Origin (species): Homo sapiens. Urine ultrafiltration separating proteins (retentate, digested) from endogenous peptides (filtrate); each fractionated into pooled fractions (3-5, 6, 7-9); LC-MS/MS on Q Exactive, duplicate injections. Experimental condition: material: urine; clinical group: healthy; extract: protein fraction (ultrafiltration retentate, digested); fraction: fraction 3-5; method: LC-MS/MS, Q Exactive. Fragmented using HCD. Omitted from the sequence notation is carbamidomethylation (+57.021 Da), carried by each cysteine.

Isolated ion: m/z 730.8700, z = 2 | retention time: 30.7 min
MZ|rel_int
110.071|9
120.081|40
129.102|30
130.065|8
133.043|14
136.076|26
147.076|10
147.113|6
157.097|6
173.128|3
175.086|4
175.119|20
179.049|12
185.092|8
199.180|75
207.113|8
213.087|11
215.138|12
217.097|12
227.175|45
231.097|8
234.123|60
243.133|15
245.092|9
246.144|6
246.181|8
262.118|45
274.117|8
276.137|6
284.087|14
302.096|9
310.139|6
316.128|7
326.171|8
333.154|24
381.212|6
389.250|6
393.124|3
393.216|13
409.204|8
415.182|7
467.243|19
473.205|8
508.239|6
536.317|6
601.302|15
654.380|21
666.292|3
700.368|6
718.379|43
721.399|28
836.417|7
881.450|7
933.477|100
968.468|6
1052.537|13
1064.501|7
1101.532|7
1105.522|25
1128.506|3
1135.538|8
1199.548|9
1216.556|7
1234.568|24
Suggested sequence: ILEGDPDGQFTIR
Confidence in the match: 99%
PTMs: none
Calculated mass: 1459.7307 Da
Bond coverage: 8 of 12
Source protein: Cadherin-15 (CDH15, P55291)
Protein positions: 300-312
Measured neutral mass: 1459.725 Da
Residues the ladder does not order: G4-D5, G8-Q9, T11-I12
Matched peaks: y1+ +R at 175.119, y3+ +TI at 389.250, y4+ +F at 536.317, y6+ +GQ at 721.399, y7+ +D at 836.417, y8+ +P at 933.477, y8++ at 467.243, y10+ +GD at 1105.522, y11+ +E at 1234.568, b2+ +IL at 227.175, y11-H2O+ at 1216.556, a2+ at 199.180, internal EGD-H2O at 284.087, internal EGD at 302.096, internal GQF at 333.154, internal LEGD at 415.182, imm. F at 120.081